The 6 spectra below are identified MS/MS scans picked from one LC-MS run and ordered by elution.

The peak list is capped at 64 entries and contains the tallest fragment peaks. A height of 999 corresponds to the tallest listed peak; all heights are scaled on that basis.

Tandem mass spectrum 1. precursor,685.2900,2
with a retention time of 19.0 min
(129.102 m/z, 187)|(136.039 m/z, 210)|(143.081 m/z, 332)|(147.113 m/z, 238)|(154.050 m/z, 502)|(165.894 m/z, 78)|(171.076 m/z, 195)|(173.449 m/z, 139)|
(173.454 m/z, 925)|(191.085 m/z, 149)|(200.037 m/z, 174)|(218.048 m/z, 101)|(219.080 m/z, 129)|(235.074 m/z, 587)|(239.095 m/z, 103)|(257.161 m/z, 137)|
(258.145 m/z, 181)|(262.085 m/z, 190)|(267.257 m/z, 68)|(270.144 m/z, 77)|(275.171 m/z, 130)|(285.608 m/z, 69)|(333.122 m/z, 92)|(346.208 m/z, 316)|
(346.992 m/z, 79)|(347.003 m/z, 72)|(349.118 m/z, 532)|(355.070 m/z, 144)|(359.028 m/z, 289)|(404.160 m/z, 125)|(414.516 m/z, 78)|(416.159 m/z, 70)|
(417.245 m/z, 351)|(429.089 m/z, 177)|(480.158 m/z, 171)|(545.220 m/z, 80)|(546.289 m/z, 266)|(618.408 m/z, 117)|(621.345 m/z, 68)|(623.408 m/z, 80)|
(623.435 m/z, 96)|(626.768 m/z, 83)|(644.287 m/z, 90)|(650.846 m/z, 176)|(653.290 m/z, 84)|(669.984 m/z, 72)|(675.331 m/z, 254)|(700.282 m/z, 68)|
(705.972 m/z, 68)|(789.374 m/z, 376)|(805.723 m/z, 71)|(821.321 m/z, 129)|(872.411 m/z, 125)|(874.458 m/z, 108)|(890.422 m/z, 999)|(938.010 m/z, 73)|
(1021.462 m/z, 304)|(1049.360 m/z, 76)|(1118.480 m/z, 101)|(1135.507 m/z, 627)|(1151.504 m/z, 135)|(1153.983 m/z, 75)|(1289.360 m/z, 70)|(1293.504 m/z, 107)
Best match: SM[Oxidation]NMTNEEAAQK
Conf.: firm
Other contenders: none close
Identified fragments:
890.422 → y8
1135.507 → y10
235.074 → b2
349.118 → b3
789.374 → y7
417.245 → y4
143.081 → int(AA)
346.208 → y3
1021.462 → y9
546.289 → y5
675.331 → y6
147.113 → y1
171.076 → b2-CH4SO
262.085 → int(M[Oxidation]N)
129.102 → y1-H2O
258.145 → y2-NH3
480.158 → b4
257.161 → y2-H2O
275.171 → y2
872.411 → y8-H2O
1118.480 → y10-NH3
653.290 → precursor-CH4SO²⁺
416.159 → b4-CH4SO

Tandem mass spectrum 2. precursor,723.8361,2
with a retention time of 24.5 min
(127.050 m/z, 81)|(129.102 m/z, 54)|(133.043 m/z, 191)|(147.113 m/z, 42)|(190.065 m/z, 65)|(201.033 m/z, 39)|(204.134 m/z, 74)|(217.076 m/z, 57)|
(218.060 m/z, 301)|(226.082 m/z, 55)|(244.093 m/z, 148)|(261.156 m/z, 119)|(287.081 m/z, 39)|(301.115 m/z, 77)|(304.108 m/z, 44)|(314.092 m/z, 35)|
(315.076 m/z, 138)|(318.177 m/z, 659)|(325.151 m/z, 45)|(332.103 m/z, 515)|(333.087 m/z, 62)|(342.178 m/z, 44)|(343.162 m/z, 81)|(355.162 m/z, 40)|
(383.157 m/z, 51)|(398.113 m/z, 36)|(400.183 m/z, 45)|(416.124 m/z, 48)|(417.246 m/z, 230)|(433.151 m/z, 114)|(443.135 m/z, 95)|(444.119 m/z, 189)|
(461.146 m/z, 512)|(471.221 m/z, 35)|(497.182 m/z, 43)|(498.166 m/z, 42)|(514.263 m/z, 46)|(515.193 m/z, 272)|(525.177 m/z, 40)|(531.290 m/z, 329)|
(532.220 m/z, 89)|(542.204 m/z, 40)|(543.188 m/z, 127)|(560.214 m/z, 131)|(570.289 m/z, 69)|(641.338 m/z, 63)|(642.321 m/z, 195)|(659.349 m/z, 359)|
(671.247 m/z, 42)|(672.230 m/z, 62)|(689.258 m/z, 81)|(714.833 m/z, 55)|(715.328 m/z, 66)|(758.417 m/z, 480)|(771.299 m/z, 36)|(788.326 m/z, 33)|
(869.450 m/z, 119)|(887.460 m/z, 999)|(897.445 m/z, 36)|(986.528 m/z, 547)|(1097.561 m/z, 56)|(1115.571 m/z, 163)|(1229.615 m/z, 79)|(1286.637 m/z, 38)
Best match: C[Carbamidomethyl]GNEVEVQNVGGGK
Conf.: firm
Other contenders: none close
Identified fragments:
887.460 → y9
318.177 → y4
986.528 → y10
332.103 → b3
461.146 → b4
758.417 → y8
659.349 → y7
531.290 → y6
218.060 → b2
417.246 → y5
642.321 → y7-NH3
133.043 → a1
444.119 → b4-NH3
1115.571 → y11
244.093 → int(NE)
315.076 → b3-NH3
560.214 → b5
543.188 → b5-NH3
261.156 → y3
869.450 → y9-H2O
433.151 → a4
443.135 → b4-H2O
532.220 → a5
343.162 → int(NEV)
689.258 → b6
1229.615 → y12
301.115 → int(GNE)
204.134 → y2
715.328 → precursor-NH3²⁺
190.065 → a2
672.230 → b6-NH3
1097.561 → y11-H2O
226.082 → int(NE-H2O)
714.833 → precursor-H2O²⁺
129.102 → y1-H2O
514.263 → y6-NH3
400.183 → int(GNEV)
325.151 → int(NEV-H2O)
304.108 → a3
342.178 → int(VQN)
147.113 → y1
671.247 → b6-H2O
542.204 → b5-H2O
1286.637 → y13
771.299 → b7-NH3
471.221 → int(EVQN)
314.092 → b3-H2O
788.326 → b7

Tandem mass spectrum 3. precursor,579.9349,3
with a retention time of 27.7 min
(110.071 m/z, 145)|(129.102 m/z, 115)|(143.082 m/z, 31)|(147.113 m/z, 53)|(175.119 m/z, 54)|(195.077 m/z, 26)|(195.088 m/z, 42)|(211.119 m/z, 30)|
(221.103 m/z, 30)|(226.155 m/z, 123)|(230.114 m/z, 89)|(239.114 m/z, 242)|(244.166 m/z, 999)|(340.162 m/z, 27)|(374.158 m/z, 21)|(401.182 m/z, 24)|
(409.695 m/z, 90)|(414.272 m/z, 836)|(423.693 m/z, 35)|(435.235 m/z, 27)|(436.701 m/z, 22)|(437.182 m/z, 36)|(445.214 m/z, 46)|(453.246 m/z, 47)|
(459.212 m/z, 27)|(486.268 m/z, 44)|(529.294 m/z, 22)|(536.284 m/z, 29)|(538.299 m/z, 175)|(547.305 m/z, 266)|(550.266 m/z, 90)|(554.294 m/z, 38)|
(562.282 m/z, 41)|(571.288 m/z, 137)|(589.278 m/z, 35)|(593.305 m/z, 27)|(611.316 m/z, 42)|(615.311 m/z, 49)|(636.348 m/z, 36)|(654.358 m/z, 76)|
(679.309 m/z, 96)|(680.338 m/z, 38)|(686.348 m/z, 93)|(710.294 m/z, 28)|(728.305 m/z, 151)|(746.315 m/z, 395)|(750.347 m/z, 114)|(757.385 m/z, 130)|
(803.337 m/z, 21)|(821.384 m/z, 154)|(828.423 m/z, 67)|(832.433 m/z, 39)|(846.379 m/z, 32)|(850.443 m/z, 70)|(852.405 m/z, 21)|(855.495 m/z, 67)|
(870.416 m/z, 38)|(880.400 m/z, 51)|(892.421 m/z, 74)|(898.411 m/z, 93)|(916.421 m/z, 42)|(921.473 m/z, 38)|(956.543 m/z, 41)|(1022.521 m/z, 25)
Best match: TQC[Carbamidomethyl]KDNVAAAELM[Oxidation]DR
Conf.: good
Other contenders: none close
Identified fragments:
821.384 → y7
757.385 → y7-CH4SO
750.347 → y6
679.309 → y5
686.348 → y6-CH4SO
550.266 → y4
230.114 → b2
892.421 → y8
828.423 → y8-CH4SO
175.119 → y1
615.311 → y5-CH4SO
486.268 → y4-CH4SO
437.182 → y3
423.693 → b7²⁺
846.379 → b7
459.212 → b8²⁺
340.162 → y5²⁺
374.158 → b6²⁺

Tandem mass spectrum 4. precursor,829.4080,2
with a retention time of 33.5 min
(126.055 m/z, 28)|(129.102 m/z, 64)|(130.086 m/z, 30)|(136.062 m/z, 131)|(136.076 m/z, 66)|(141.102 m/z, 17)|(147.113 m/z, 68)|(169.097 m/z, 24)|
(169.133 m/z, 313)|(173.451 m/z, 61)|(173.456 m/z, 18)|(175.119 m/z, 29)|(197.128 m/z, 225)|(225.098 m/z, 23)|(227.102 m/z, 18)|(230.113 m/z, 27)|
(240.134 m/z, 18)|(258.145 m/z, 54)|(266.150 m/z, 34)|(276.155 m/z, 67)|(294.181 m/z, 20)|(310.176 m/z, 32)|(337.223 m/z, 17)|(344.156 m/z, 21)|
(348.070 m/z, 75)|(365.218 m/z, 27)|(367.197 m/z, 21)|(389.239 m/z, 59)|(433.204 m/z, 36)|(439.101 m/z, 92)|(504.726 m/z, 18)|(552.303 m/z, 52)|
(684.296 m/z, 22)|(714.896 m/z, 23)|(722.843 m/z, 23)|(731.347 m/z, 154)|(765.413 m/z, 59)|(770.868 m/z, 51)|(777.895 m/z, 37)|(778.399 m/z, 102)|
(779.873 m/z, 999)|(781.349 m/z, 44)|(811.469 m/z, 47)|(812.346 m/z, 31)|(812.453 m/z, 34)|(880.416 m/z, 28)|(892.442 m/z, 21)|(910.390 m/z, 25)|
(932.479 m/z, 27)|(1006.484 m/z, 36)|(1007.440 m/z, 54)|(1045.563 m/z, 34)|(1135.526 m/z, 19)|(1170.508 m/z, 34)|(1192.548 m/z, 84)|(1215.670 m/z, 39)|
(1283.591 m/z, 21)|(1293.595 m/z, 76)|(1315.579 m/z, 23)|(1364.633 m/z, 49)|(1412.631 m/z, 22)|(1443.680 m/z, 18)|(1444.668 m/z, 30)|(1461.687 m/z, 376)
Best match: VPPATGENNPEYLEK
Conf.: firm
Other contenders: none close
Identified fragments:
779.873 → y14²⁺
1461.687 → y13
169.133 → a2
197.128 → b2
731.347 → y13²⁺
778.399 → y6
1192.548 → y10
1293.595 → y11
147.113 → y1
276.155 → y2
136.076 → imm. Y
129.102 → y1-H2O
389.239 → y3
258.145 → y2-H2O
552.303 → y4
770.868 → y14-H2O²⁺
1364.633 → y12
1006.484 → y8
266.150 → int(PPA)
1444.668 → y13-NH3
130.086 → y1-NH3
880.416 → b9
230.113 → int(ATG)
365.218 → b4
169.097 → int(PA)
367.197 → int(PPAT)
892.442 → y7
294.181 → b3
1135.526 → y9
1443.680 → y13-H2O
227.102 → int(PE)
337.223 → a4
141.102 → int(PA-CO)

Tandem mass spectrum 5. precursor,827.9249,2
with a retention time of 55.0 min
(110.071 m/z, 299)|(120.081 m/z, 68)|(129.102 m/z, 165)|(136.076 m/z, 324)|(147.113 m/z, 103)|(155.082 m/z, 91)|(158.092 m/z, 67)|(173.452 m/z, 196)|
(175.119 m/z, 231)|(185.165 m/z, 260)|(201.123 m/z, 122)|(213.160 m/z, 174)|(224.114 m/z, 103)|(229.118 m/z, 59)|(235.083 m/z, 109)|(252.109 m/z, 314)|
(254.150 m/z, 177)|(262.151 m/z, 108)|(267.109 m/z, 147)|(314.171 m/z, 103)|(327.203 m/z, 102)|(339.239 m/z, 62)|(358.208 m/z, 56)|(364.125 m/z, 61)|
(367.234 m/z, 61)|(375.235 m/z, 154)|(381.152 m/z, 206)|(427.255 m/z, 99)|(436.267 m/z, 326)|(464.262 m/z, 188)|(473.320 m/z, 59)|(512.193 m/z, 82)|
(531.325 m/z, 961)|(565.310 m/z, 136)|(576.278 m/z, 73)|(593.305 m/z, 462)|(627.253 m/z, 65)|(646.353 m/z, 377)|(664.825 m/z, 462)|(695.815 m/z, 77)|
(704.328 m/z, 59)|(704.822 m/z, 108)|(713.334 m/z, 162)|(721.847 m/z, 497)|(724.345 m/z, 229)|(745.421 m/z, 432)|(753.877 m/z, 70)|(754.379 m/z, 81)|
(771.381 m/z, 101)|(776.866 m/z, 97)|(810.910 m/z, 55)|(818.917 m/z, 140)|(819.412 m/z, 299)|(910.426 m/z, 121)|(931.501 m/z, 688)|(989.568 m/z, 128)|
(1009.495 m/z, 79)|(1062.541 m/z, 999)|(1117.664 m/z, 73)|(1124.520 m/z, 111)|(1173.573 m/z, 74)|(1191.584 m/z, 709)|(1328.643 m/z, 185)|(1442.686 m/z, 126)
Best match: LVNHEMWVDGVLSR
Conf.: firm
Other contenders: none close
Identified fragments:
1062.541 → y9
531.325 → y5
1191.584 → y10
931.501 → y8
721.847 → y12²⁺
664.825 → y11²⁺
593.305 → b5
745.421 → y7
646.353 → y6
436.267 → a4
252.109 → int(NH)
110.071 → imm. H
819.412 → precursor-NH3²⁺
185.165 → a2
175.119 → y1
724.345 → b6
381.152 → int(NHE)
464.262 → b4
1328.643 → y11
213.160 → b2
713.334 → y12-NH3²⁺
375.235 → y3
267.109 → int(HE)
818.917 → precursor-H2O²⁺
565.310 → a5
1442.686 → y12
201.123 → int(LS)
910.426 → b7
1124.520 → b9
262.151 → y2
224.114 → int(NH-CO)
327.203 → b3
771.381 → y13²⁺
512.193 → int(NHEM)
1009.495 → b8
1173.573 → y10-H2O
576.278 → b5-NH3
158.092 → y1-NH3
358.208 → y3-NH3

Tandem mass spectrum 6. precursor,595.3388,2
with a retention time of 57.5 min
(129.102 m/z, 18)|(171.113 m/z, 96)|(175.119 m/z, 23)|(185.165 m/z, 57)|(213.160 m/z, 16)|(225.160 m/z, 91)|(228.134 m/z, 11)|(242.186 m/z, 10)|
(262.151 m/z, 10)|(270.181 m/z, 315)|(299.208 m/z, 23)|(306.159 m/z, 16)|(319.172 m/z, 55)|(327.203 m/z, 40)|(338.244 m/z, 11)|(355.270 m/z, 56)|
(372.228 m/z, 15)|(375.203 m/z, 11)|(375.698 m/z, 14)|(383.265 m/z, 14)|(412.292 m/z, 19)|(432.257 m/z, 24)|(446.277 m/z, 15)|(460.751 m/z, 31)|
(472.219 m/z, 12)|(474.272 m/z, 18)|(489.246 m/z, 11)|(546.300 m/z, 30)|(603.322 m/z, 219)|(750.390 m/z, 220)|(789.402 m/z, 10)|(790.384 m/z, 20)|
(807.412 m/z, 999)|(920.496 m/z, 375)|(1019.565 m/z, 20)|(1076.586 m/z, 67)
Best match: LGVIGFGNIGSR
Conf.: firm
Other contenders: none close
Identified fragments:
807.412 → y8
920.496 → y9
270.181 → b3
750.390 → y7
603.322 → y6
171.113 → b2
1076.586 → y11
185.165 → int(VI-CO)
355.270 → a4
319.172 → y3
327.203 → int(GVIG)
460.751 → y9²⁺
546.300 → y5
432.257 → y4
175.119 → y1
1019.565 → y10
790.384 → y8-NH3
213.160 → int(VI)
383.265 → b4
375.698 → y7²⁺
375.203 → int(IGFG)
228.134 → int(NI)
789.402 → y8-H2O
262.151 → y2
242.186 → a3

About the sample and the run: Organisms in this study: Sulfurospirillum multivorans and Sulfurospirillum cavolei NBRC 109482. Proteolysis: trypsin. Measured on Orbitrap Fusion (HCD).